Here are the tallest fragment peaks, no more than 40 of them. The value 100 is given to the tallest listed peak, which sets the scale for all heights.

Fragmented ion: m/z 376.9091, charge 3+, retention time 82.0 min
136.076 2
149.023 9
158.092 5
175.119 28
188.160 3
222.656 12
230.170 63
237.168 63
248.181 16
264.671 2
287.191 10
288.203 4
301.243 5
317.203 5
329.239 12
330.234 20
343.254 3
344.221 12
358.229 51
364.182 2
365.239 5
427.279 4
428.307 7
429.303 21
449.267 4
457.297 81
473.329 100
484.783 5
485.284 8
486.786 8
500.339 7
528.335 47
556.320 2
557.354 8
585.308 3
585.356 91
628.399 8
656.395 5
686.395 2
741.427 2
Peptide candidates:
- [TMT6plex]-GAVAGAPK[TMT6plex]	0.98
Modified residues: a TMT 6/10/11-plex tag on the N-terminus and a TMT 6/10/11-plex tag on K8 | Formula: C45[13C]8H91N11[15N]2O13 | Backbone bonds with an ion: 6 of 7 | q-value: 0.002 | Protein's organism: Homo sapiens | Residues whose order the peaks leave open: P7-K8
Assigned peaks:
230.170	whole tag
237.168	y2^2
287.191	b1
330.234	a2
358.229	b2
429.303	a3
457.297	b3
473.329	y2
500.339	a4
528.335	b4
585.356	b5
628.399	a6
656.395	b6

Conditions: The analysed material came from Homo sapiens. The proteins had been digested by trypsin. Peptides were fragmented with HCD and the spectra were recorded on Q Exactive.